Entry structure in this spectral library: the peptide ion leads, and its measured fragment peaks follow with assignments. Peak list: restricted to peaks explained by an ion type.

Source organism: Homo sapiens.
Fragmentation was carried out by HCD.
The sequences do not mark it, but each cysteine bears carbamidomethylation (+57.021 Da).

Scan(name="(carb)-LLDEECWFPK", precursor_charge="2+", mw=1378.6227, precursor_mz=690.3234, mz=np.array([102.055, 120.081, 129.102, 130.087, 133.043, 147.113, 157.097, 159.092, 201.124, 217.082, 226.155, 229.119, 241.081, 244.166, 245.077, 259.092, 270.182, 290.081, 319.123, 347.117, 356.109, 358.161, 374.120, 385.209, 391.234, 401.113, 419.124, 458.152, 476.160, 487.203, 494.187, 514.250, 534.151, 577.316, 643.296, 737.345, 866.388, 977.419, 995.429, 1110.457, 1223.545]), intensity=np.array([0.029, 0.077, 1.000, 0.071, 0.024, 0.185, 0.711, 0.049, 0.035, 0.027, 0.140, 0.094, 0.027, 0.904, 0.131, 0.049, 0.127, 0.081, 0.078, 0.146, 0.018, 0.105, 0.157, 0.040, 0.401, 0.042, 0.070, 0.025, 0.061, 0.073, 0.040, 0.063, 0.147, 0.081, 0.038, 0.100, 0.126, 0.049, 0.109, 0.296, 0.109]), ann=["immonium E", "immonium F", "a1+", "y1-NH3+", "immonium C(cam)", "y1+", "b1+", "immonium W", "int. LD-CO", "int. DE-CO", "y2-H2O+", "int. LD", "int. EE-H2O", "y2+", "int. DE", "int. EE", "b2+", "int. EC", "int. CW-CO", "int. CW", "int. DEE-H2O", "int. LDE", "int. DEE", "b3+", "y3+", "int. EEC-H2O", "int. EEC", "int. ECW-H2O", "int. ECW", "int. LDEE", "int. CWF", "b4+", "int. DEEC", "y4+", "b5+", "y5+", "y6+", "y7-H2O+", "y7+", "y8+", "y9+"])
Est. probability: 99%

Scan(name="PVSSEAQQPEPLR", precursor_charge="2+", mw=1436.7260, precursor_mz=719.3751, mz=np.array([169.134, 175.072, 175.120, 187.108, 197.129, 266.151, 284.161, 286.104, 304.115, 329.148, 353.183, 368.230, 371.193, 375.151, 385.258, 472.241, 482.227, 500.236, 514.302, 553.268, 571.274, 611.354, 681.324, 682.306, 699.332, 710.370, 721.398, 722.387, 739.412, 809.381, 827.389, 850.440, 867.471, 921.481, 938.508, 1067.546, 1154.585, 1224.591, 1241.617, 1340.686]), intensity=np.array([0.781, 0.016, 0.125, 0.012, 0.346, 0.037, 0.194, 0.021, 0.016, 0.011, 0.042, 0.020, 0.041, 0.039, 0.263, 0.038, 0.077, 0.089, 0.019, 0.032, 0.072, 0.701, 0.014, 0.011, 0.085, 0.092, 0.035, 0.054, 0.230, 0.017, 0.116, 0.019, 0.221, 0.019, 0.375, 0.142, 0.244, 0.075, 1.000, 0.125]), ann=["a2+", "int. SS", "y1+", "int. VS", "b2+", "b3-H2O+", "b3+", "int. SSE-H2O", "int. SSE", "int. EAQ", "b4-H2O+", "y3-NH3+", "b4+", "int. SSEA", "y3+", "a5+", "b5-H2O+", "b5+", "y4+", "b6-H2O+", "b6+", "y5+", "b7-H2O+", "b7-NH3+", "b7+", "prec-H2O++", "y6-H2O+", "y6-NH3+", "y6+", "b8-H2O+", "b8+", "y7-NH3+", "y7+", "y8-NH3+", "y8+", "y9+", "y10+", "y11-NH3+", "y11+", "y12+"])
Est. probability: 99%

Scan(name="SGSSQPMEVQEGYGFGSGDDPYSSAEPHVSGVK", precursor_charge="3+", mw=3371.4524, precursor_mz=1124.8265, mz=np.array([101.071, 136.076, 145.061, 147.113, 198.088, 214.083, 216.098, 232.093, 233.128, 261.123, 285.119, 301.115, 303.130, 303.202, 319.124, 362.211, 390.234, 429.173, 447.183, 457.212, 489.302, 505.769, 549.284, 675.276, 679.342, 714.311, 723.416, 736.854, 804.320, 822.879, 852.459, 866.394, 885.372, 894.906, 903.393, 923.494, 968.440, 996.948, 997.449, 1010.523, 1031.446, 1078.483, 1097.561, 1106.991, 1119.150, 1160.479, 1171.512, 1226.541, 1235.540, 1260.627, 1276.575, 1285.080, 1349.595, 1357.678, 1362.561, 1455.146, 1463.647, 1472.705, 1788.793]), intensity=np.array([0.034, 0.030, 0.035, 0.025, 0.023, 0.036, 0.092, 0.191, 0.026, 0.021, 0.029, 0.193, 0.028, 0.032, 0.085, 0.061, 0.193, 0.356, 0.383, 0.033, 0.031, 0.033, 0.061, 0.069, 0.299, 0.080, 0.428, 0.058, 0.113, 0.053, 0.100, 0.034, 0.063, 0.030, 0.099, 0.034, 0.066, 0.080, 0.109, 0.129, 0.064, 0.035, 0.133, 0.134, 0.067, 0.065, 0.054, 0.081, 0.143, 0.021, 0.029, 0.124, 0.082, 0.249, 0.026, 0.114, 1.000, 0.032, 0.064]), ann=["immonium Q", "immonium Y", "b2+", "y1+", "int. SQ-H2O", "b3-H2O+", "int. SQ", "b3+", "int. PY-CO", "int. PY", "int. SSQ-H2O", "b4-H2O+", "int. SSQ", "y3+", "b4+", "y7++", "y4+", "b5-H2O+", "b5+", "int. PMEV", "y5+", "y10++", "y11++", "b7+", "y13++", "int. PMEVQE", "y7+", "y14++", "b8+", "y16++", "y8+", "y17++", "b9-H2O+", "y18++", "b9+", "y9+", "y19++", "y20++", "y20++ M+1", "y10+", "b10+", "y21++", "y11+", "y22++", "prec-NH3+++", "b11+", "y23++", "y24-H2O++", "y24++", "y12+", "y25-NH3++", "y25++", "y26++", "y13+", "b13-H2O+", "y28-NH3++", "y28++", "y14+", "y18+"])
Est. probability: 99%

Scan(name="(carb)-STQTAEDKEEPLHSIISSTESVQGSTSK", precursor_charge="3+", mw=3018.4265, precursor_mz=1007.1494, mz=np.array([101.071, 102.055, 110.072, 147.113, 214.082, 234.145, 443.189, 461.199, 479.245, 514.226, 755.347, 755.847, 790.357, 793.405, 798.859, 824.413, 846.397, 855.404, 902.938, 911.944, 922.458, 929.470, 963.808, 1001.149, 1001.479, 1023.494, 1040.498, 1110.524, 1162.478, 1180.088, 1197.562, 1244.605, 1280.117, 1310.655, 1372.611, 1423.723, 1424.723, 1510.750]), intensity=np.array([0.175, 0.052, 0.183, 0.055, 0.053, 0.070, 0.056, 0.061, 0.075, 0.065, 0.257, 0.294, 0.067, 0.053, 0.292, 0.186, 0.279, 0.061, 0.059, 0.247, 0.056, 0.063, 0.112, 0.378, 1.000, 0.075, 0.133, 0.158, 0.150, 0.056, 0.478, 0.119, 0.125, 0.336, 0.074, 0.052, 0.057, 0.203]), ann=["immonium Q", "immonium E", "immonium H", "y1+", "b2-H2O+", "y2+", "b4-H2O+", "b4+", "y5+", "b5-H2O+", "b13++", "b13++ M+1", "b14-NH3++", "y8+", "b14++", "y16++", "b15-H2O++", "b15++", "b16-H2O++", "b16++", "y9+", "y18++", "y27+++", "prec-H2O+++", "prec-NH3+++", "y10+", "b19-H2O++", "y11+", "b10+", "y22++", "y12+", "y23++", "y24++", "y13+", "b12+", "y14+", "y14+ M+1", "y15+"])
Est. probability: 99%